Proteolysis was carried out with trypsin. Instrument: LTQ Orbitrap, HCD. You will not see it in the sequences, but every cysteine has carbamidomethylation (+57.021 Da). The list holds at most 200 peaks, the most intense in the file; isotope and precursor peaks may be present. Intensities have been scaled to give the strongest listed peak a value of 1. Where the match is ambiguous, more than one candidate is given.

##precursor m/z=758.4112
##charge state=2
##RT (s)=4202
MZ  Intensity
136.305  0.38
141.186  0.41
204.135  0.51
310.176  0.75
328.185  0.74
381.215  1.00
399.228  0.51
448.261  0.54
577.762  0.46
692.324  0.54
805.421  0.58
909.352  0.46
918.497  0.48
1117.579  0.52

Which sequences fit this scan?
1. [Acetyl]-ALTAAQLLDELMGK: almost certain, 99%

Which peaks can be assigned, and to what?
204.135  y2
310.176  b3-H2O
328.185  b3
381.215  b4-H2O
399.228  b4
448.261  y4
692.324  y6
805.421  y7
918.497  y8
1117.579  y10